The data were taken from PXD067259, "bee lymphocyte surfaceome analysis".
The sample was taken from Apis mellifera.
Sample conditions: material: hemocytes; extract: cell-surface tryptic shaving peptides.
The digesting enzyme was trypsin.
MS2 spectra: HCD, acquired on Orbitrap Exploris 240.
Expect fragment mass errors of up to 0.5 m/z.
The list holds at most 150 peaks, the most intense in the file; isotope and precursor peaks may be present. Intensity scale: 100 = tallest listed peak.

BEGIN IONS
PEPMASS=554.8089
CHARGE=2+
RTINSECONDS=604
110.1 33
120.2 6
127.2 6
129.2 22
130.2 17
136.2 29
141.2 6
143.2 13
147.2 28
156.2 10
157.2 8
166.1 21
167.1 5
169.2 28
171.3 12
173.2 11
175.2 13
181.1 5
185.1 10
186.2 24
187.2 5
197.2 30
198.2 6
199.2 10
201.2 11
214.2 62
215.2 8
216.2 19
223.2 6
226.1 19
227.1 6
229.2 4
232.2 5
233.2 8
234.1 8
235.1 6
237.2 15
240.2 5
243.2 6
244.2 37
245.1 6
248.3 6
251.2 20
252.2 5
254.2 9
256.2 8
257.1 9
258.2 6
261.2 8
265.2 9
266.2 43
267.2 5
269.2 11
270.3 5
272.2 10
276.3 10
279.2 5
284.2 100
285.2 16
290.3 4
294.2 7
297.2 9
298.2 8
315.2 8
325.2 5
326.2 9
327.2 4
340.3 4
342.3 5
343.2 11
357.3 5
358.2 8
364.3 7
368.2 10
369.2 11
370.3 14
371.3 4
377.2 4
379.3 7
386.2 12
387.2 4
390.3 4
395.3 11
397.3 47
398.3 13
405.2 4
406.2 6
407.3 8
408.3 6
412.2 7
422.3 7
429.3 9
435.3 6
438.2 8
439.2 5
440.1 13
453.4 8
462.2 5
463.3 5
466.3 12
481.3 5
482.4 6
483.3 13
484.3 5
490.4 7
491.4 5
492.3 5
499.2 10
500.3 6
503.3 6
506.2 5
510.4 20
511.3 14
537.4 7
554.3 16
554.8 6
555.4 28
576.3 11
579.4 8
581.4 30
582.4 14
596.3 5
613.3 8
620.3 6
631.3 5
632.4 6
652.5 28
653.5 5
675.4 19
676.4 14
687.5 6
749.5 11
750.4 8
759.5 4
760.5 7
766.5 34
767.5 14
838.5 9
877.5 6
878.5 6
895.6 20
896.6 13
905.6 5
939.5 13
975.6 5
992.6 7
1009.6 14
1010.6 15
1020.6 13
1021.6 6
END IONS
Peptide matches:
1) VNENAAIIHK (almost certain)
Modifications: none
Theoretical neutral mass: 1107.6037 Da
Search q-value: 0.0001
Precursor neutral mass: 1107.603 Da
Identified fragments:
- 147.2: y1
- 284.2: y2
- 397.3: y3
- 510.4: y4
- 581.4: y5
- 652.5: y6
- 766.5: y7
- 895.6: y8
- 1009.6: y9
- 214.2: b2
- 343.2: b3
- 129.2: y1-H2O
- 266.2: y2-H2O
- 379.3: y3-H2O
- 749.5: y7-NH3
- 877.5: y8-H2O
- 878.5: y8-NH3
- 992.6: y9-NH3
- 197.2: b2-NH3
- 325.2: b3-H2O
- 326.2: b3-NH3
- 186.2: a2
- 315.2: a3
- 429.3: a4
- 110.1: immonium H
- 398.3: y3 13C
- 582.4: y5 13C
- 653.5: y6 13C
- 767.5: y7 13C
- 896.6: y8 13C